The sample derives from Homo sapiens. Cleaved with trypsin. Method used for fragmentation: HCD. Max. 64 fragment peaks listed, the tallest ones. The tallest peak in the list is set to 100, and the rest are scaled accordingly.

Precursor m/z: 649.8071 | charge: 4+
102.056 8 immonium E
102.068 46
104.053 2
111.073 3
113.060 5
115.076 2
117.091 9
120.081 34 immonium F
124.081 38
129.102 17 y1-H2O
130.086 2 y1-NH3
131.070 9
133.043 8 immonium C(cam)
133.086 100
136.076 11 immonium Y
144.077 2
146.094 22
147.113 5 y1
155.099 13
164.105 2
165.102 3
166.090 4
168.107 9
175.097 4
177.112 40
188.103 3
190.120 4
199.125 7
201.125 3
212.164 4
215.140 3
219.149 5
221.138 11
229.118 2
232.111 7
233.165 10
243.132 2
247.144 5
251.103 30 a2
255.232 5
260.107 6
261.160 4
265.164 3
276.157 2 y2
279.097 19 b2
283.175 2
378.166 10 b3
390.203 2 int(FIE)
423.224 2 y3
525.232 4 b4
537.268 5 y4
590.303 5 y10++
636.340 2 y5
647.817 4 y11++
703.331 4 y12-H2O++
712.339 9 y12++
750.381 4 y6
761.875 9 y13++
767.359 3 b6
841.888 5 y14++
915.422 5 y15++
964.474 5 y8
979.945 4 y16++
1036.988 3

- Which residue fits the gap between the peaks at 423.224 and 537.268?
  For a gap of 114.044, the match is asparagine (N), with residue mass 114.043.

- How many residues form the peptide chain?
  Its length is 21 residues.

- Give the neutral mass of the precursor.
  Neutral mass = 4 × (m/z − 1.00728) = 2595.199 Da.

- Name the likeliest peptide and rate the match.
  - DYVFIEFC[Carbamidomethyl]VEDSKDVNVNFEK (0.90)

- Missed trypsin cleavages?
  1, located after K13.

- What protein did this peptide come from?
  Prostaglandin E synthase 3 (PTGES3, Q15185), residues 13 to 33.